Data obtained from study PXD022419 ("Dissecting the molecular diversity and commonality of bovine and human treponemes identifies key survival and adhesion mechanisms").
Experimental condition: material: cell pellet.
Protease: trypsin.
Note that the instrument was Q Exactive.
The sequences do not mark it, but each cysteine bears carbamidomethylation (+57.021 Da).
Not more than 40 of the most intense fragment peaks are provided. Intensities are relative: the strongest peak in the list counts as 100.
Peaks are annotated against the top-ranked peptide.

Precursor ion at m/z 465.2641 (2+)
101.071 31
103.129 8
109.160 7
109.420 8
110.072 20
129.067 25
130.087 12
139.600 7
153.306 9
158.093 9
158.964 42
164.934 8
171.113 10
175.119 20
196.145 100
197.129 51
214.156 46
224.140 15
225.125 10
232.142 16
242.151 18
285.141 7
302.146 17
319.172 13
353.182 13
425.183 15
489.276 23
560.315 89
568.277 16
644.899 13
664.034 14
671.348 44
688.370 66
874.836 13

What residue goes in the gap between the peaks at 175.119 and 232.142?
Here the gap is 57.023, a match for glycine (G) with its residue mass of 57.021.

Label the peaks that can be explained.
  175.119 y1 +R
  232.142 y2 +G
  319.172 y3 +S
  489.276 y5 +GL
  560.315 y6 +A
  688.370 y7 +Q
  242.151 b2 +QI
  158.093 y1-NH3
  302.146 y3-NH3
  671.348 y7-NH3
  224.140 b2-H2O
  225.125 b2-NH3
  353.182 b3-NH3
  101.071 a1
  214.156 a2
  129.067 int(AG)
  171.113 int(GL)

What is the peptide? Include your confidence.
QIQAGLSGR (99%)

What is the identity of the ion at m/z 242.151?
m/z 242.151 is due to b2, that is, the first 2 residues (QI), charge 1+.

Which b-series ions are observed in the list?
b2.